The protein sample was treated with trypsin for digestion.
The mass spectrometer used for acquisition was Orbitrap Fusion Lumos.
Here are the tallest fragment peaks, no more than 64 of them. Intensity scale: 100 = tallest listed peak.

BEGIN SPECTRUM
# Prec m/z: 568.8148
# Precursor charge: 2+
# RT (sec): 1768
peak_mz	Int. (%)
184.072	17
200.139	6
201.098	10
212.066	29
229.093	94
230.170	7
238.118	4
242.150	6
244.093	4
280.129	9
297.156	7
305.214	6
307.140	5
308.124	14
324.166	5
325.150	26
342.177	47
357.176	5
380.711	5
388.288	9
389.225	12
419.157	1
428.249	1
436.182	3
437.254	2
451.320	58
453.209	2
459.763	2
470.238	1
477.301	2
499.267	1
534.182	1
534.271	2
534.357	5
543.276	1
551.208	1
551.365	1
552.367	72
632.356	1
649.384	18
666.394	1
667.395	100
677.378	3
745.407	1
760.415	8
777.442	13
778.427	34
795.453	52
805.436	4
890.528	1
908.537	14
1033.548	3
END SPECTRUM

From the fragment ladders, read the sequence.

Charge 2+ and m/z 568.8148 put the neutral mass of the precursor at 1135.615 Da.

y ladder from the C-terminus, baseline water + proton = 19.018:
y1 451.320: +432.302 = K(+304.21)
y2 552.367: +101.047 = T
y3 667.395: +115.028 = D
y4 795.453: +128.058 = Q
y5 908.537: +113.084 = L/I
What is left from the last y ion to MH+: 228.09 = a gap consistent with M + P, or N + N

In the b series, reading runs from the N-terminus and begins at a proton (1.007):
b2 229.093: +228.086 = a gap consistent with M + P, or N + N
b3 342.177: +113.084 = L/I
b4 470.238: +128.061 = Q
From: last b ion; to: whole peptide (MH+ - H2O); difference: 648.37 = unidentified residues

Putting the steps together: <gap 228.086>LQDTK(tmtpro). This is not a full sequence. Mass does not tell L from I, so L stands for either.

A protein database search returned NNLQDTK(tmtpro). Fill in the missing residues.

NN weighs 228.086, for the gap of 228.086.
The whole peptide comes to 1135.616 Da, against 1135.615 measured.

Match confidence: 99%
Matched peaks: y1 451.32, y2 552.37, y3 667.40, y4 795.45, y5 908.54, b2 229.09, b3 342.18, b4 470.24, y2-H2O 534.36, y3-H2O 649.38, y4-H2O 777.44, y4-NH3 778.43, y4-H2O++ 389.23, y5-H2O 890.53, b2-NH3 212.07, b3-H2O 324.17, b3-NH3 325.15, b4-NH3 453.21, a2 201.10, internal-LQ 242.15, internal-QD 244.09, internal-LQD 357.18, whole tag 305.21